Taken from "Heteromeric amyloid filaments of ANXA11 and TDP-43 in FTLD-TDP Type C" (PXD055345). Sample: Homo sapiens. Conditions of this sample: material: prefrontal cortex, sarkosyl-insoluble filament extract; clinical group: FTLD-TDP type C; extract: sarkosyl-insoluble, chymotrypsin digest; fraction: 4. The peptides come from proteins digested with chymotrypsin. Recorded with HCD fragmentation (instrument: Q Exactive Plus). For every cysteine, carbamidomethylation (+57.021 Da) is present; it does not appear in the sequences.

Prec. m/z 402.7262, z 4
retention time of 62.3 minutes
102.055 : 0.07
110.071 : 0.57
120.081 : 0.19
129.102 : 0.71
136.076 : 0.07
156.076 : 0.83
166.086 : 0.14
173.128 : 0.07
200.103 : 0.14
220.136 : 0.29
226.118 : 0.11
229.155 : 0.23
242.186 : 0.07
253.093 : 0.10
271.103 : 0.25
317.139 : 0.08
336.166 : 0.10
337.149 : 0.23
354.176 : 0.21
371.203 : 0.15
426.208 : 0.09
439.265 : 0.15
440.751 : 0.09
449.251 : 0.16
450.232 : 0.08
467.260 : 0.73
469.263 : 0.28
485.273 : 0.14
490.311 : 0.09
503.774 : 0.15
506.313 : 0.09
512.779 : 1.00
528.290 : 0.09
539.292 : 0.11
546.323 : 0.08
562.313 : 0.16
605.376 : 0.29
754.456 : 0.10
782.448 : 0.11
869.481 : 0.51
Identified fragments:
- a1, 102.055
- H immonium, 110.071
- y1, 156.076
- int(KI), 242.186
- y2-H2O, 253.093
- y2, 271.103
- b3-H2O, 354.176
- y7²⁺, 440.751
- b4-H2O, 467.260
- y8²⁺, 469.263
- b4, 485.273
- y9-H2O²⁺, 503.774
- y9²⁺, 512.779
- y10²⁺, 562.313
Sequences that fit:
* ENKIVSGNLRILDH: 0.90
Modifications: none | Precursor mass error: -2.1 ppm